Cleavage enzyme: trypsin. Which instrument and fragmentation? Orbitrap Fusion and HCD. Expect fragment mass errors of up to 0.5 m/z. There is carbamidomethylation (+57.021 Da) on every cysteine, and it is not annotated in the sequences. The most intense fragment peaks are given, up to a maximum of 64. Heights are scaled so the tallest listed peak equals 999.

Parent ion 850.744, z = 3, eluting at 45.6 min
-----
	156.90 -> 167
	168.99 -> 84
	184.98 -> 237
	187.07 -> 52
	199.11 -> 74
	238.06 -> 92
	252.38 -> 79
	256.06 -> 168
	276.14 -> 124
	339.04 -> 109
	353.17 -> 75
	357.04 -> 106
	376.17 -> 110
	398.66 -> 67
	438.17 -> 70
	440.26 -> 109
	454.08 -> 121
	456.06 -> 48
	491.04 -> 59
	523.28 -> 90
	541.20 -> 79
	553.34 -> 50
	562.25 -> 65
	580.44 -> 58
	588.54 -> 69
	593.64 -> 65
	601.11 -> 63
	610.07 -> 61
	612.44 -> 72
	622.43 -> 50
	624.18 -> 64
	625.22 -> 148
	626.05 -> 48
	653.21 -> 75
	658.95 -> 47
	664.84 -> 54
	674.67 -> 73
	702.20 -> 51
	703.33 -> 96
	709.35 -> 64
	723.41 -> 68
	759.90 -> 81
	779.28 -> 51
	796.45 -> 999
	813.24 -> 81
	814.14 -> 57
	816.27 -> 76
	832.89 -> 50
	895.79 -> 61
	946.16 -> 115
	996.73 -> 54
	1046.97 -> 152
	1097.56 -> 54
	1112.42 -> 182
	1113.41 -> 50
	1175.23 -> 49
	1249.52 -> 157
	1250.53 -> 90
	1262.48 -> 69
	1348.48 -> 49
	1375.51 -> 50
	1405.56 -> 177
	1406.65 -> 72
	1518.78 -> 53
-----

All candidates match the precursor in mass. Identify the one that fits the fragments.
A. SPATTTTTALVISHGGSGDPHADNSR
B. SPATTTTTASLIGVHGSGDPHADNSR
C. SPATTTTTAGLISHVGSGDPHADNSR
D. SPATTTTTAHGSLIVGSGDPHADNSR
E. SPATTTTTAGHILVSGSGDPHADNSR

B, namely SPATTTTTASLIGVHGSGDPHADNSR. A count of matched b and y ions gives 16 for A, 25 for B, 18 for C, 17 for D and 16 for E.

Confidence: almost certain, 99%
Ions assigned:
* 184.98 = b2
* 238.06 = b3-H2O
* 256.06 = b3
* 339.04 = b4-H2O
* 357.04 = b4
* 376.17 = y3
* 398.66 = y7++
* 440.26 = b5-H2O
* 456.06 = y8++
* 491.04 = y4
* 541.20 = b6-H2O
* 562.25 = y5
* 625.22 = y12++ or y19-H2O+++
* 674.67 = y13++
* 703.33 = y14++
* 759.90 = y15++
* 779.28 = y7-NH3
* 796.45 = y7
* 946.16 = y19++
* 1046.97 = y21++
* 1097.56 = y22++
* 1112.42 = y11
* 1113.41 = y11 isotope
* 1249.52 = y12
* 1250.53 = y12 isotope
* 1348.48 = y13
* 1405.56 = y14
* 1406.65 = y14 isotope
* 1518.78 = y15